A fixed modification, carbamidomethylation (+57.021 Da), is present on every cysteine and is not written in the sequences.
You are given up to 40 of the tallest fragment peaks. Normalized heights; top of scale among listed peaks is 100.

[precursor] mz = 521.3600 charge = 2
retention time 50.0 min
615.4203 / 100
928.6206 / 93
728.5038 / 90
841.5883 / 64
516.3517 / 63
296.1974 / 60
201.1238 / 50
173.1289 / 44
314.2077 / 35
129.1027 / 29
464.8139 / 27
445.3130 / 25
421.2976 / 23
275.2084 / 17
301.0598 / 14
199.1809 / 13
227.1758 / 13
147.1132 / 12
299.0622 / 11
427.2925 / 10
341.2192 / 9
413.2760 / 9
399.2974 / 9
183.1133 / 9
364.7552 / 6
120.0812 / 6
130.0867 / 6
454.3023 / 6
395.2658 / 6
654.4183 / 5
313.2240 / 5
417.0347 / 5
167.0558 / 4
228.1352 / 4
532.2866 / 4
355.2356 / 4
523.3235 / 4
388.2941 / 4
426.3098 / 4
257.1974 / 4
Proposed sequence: ISLLVAGLKK, 0.90
Chemical formula: C49H92N12O12; Share of listed intensity explained: 92%; Organism: Homo sapiens; Observed mass: 1040.705 Da
Assigned peaks:
- 129.1027: y1-H2O
- 130.0867: y1-NH3
- 147.1132: y1
- 173.1289: a2
- 183.1133: b2-H2O
- 199.1809: int. LL-CO
- 201.1238: b2
- 227.1758: int. LL
- 228.1352: int. VAG
- 257.1974: y2-H2O
- 275.2084: y2
- 296.1974: b3-H2O
- 314.2077: b3
- 341.2192: int. LVAG
- 364.7552: y7^2
- 388.2941: y3
- 399.2974: a4
- 413.2760: int. SLLV
- 421.2976: y8^2
- 427.2925: b4
- 445.3130: y4
- 464.8139: y9^2
- 516.3517: y5
- 615.4203: y6
- 654.4183: b7
- 728.5038: y7
- 841.5883: y8
- 928.6206: y9

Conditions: The sample was obtained from Homo sapiens. Fragmentation = HCD.